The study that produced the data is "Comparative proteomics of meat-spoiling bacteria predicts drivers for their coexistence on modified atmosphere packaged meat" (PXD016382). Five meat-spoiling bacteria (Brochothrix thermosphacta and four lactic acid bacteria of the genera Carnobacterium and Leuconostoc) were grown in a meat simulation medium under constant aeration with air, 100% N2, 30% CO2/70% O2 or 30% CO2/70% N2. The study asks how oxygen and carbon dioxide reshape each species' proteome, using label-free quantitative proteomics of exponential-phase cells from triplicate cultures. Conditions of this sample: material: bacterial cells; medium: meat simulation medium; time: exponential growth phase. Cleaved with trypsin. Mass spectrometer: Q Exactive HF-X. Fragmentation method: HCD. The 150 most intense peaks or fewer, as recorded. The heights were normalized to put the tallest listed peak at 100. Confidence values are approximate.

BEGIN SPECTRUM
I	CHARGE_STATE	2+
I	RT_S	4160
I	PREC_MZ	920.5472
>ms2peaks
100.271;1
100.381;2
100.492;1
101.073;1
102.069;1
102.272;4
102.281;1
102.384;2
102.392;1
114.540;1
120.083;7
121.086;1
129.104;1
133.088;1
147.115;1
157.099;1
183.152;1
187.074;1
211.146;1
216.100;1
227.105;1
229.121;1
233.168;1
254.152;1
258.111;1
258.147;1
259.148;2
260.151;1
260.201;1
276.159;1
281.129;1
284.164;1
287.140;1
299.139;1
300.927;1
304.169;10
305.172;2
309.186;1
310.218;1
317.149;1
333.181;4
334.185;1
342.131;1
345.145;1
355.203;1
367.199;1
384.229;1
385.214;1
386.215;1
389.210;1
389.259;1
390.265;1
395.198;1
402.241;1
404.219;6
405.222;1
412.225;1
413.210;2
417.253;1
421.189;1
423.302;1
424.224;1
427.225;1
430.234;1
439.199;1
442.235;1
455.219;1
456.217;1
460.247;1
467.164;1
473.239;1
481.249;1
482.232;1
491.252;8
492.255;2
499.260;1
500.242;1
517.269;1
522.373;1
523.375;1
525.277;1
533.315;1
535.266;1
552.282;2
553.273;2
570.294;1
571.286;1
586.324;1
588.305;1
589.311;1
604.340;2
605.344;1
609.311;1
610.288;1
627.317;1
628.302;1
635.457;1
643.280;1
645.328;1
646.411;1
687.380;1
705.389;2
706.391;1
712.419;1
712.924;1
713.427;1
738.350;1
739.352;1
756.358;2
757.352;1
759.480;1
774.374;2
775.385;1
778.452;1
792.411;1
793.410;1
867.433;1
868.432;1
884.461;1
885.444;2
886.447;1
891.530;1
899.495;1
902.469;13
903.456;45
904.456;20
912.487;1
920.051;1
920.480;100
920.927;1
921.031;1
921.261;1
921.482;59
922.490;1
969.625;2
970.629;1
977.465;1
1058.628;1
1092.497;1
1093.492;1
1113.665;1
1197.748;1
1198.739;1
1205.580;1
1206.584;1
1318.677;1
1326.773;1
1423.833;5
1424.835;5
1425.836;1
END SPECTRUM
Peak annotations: 147.115 (y1 +K); 260.201 (y2 +I); 533.315 (y4 +SW); 759.480 (y6 +LL); 969.625 (y8 +PL); 1197.748 (y10 +DL); 1326.773 (y11 +E); 1423.833 (y12 +P); 712.419 (y12^2+); 157.099 (b2 +GV); 304.169 (b3 +F); 417.253 (b4 +I); 129.104 (a2); 389.259 (a4); 120.083 (immonium F); 121.086 (immonium F iso1); 305.172 (b3 iso1); 390.265 (a4 iso1); 712.924 (y12^2+ iso1); 713.427 (y12^2+ iso2); 970.629 (y8 iso1); 1424.835 (y12 iso1); 1425.836 (y12 iso2)
Ranking:
  GVFIPEDLPLLLSWIK, 90%
Modifications: none
Elemental formula: C91H142N18O22
Mass error: +13.7 ppm
Bonds covered: 10 of 15
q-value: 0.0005
Protein's organism: Carnobacterium divergens